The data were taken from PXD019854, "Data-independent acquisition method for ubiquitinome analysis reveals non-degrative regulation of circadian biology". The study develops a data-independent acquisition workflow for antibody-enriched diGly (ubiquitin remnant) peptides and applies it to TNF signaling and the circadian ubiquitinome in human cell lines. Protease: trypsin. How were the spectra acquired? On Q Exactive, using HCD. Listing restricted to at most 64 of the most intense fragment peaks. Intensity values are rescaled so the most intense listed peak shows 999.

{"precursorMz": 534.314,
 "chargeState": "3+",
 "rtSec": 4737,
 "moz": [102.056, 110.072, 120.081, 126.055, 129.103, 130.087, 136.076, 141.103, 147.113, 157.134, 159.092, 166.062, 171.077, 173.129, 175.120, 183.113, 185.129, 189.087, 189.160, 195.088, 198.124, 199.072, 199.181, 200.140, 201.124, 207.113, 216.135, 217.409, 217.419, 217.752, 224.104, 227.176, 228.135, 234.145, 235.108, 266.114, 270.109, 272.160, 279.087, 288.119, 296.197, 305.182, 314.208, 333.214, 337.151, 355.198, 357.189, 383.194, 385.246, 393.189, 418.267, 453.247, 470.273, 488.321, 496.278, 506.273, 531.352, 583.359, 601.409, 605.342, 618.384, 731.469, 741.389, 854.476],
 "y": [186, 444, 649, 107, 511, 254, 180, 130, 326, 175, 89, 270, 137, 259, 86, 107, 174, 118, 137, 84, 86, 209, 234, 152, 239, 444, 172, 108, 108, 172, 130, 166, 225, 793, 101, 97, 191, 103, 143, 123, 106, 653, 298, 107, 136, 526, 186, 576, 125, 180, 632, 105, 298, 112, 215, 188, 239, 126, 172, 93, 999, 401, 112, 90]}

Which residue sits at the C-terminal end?
Lysine, K.

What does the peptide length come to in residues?
The peptide has 14 residues.

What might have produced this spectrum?
ESALLNK[GG]LSILASK
Estimated probability: 0.99

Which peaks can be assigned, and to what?
618.384 is y6 | 234.145 is y2 | 305.182 is y3 | 418.267 is y4 | 383.194 is b4-18 | 129.103 is y1-18 | 731.469 is y7 | 147.113 is y1 | 470.273 is internal-LNK[GG] | 314.208 is internal-LSI | 130.087 is y1-17 | 531.352 is y5 | 201.124 is y4-17^2 | 199.181 is internal-LL-28 | 228.135 is internal-LN | 496.278 is b5-18 | 199.072 is b2-18 | 270.109 is b3-18 | 102.056 is a1 | 357.189 is internal-NK[GG] | 157.134 is internal-AL-28 | 185.129 is internal-AL | 216.135 is y2-18 | 227.176 is internal-LL | 200.140 is internal-LN-28 | 583.359 is internal-LLNK[GG] | 385.246 is internal-SALL | 288.119 is b3 | 189.087 is a2 | 296.197 is internal-LSI-18 | 272.160 is internal-SAL

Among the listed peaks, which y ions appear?
y1, y2, y3, y4, y5, y6 and y7.

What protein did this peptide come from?
Protein PRR14L (PRR14L, Q5THK1), residues 1612 to 1625.

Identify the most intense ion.
m/z 618.384 is assigned as y6, that is, the last 6 residues (SILASK), charge 1+.

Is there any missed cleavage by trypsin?
No missed sites.